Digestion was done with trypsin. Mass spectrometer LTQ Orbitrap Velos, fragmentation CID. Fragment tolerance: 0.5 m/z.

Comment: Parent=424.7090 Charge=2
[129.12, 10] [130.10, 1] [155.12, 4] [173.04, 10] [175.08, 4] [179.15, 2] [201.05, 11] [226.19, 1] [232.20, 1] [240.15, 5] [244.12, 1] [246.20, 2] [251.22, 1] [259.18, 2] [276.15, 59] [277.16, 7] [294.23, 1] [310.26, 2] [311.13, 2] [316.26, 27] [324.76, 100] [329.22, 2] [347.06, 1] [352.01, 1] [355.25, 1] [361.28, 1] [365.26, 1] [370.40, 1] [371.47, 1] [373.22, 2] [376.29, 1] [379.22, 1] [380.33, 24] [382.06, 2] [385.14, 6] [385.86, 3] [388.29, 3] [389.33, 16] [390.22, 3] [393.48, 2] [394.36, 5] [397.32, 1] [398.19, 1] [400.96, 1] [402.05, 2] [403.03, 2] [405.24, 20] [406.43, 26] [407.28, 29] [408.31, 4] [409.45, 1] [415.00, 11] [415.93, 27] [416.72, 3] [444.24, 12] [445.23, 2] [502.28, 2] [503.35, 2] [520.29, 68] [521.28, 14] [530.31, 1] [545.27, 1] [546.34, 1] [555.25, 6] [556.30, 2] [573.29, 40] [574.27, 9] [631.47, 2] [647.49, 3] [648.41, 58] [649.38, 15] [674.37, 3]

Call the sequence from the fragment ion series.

Precursor m/z 424.7090 at 2+ works out to 847.403 Da neutral mass.

y ions, from the C-terminus, starting at water plus a proton (19.018):
y1 175.08: +156.06 = R
y2 276.15: +101.07 = T
y3 405.24: +129.09 = E
y4 520.29: +115.05 = D
y5 648.41: +128.12 = K/Q
Remaining mass between the last y ion and MH+: 200.00 = a gap consistent with A + E, or C + P, or L/I + S, or T + V

b series, read from the N-terminus, beginning at a proton (1.007):
b2 201.05: +200.04 = a gap consistent with A + E, or C + P, or L/I + S, or T + V
b3 329.22: +128.17 = K/Q
b4 444.24: +115.02 = D
b5 573.29: +129.05 = E
b6 674.37: +101.08 = T
Delta (MH+ - H2O - last b): 156.03 = R

Putting the steps together: [200.04 Da](K/Q)DETR. This is not a full sequence.

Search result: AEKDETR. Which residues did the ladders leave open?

Gap 200.04 -> AE (200.080)
The peptide's calculated mass is 847.404 Da.

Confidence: 99%
What each peak is: 173.04 (a2) | 175.08 (y1) | 201.05 (b2) | 276.15 (y2) | 324.76 (y5²⁺) | 329.22 (b3) | 380.33 (y6-H2O²⁺) | 388.29 (y3-NH3) | 389.33 (y6²⁺) | 405.24 (y3) | 415.93 (prec-H2O²⁺) | 444.24 (b4) | 445.23 (b4 iso1) | 520.29 (y4) | 521.28 (y4 iso1) | 555.25 (b5-H2O) | 573.29 (b5) | 574.27 (b5 iso1) | 648.41 (y5) | 649.38 (y5 iso1) | 674.37 (b6)